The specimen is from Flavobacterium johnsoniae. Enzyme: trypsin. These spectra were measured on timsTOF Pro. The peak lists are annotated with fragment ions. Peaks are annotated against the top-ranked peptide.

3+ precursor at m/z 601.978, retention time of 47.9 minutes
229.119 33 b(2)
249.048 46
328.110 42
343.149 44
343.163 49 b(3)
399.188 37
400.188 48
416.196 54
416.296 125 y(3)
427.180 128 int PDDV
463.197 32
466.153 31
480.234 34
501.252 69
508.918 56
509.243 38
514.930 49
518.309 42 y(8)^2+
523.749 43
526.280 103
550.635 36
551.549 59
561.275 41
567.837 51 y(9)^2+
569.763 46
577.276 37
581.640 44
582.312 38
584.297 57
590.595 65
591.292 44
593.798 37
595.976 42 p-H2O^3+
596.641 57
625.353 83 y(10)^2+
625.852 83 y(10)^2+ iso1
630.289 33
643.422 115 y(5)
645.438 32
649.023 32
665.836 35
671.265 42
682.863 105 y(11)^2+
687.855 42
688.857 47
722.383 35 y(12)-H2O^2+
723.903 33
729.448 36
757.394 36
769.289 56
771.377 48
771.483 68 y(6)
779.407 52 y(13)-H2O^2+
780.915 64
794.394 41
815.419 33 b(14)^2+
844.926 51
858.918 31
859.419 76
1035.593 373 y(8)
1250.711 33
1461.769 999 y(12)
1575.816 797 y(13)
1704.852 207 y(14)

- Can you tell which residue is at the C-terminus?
  Arginine (R)

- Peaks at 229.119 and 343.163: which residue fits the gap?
  That is a gap of 114.044, so it matches asparagine (N) (residue mass 114.043).

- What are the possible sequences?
  VENPDDVTYQNIIKR
Probability correct: 99%

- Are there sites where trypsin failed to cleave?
  n = 1; after K14.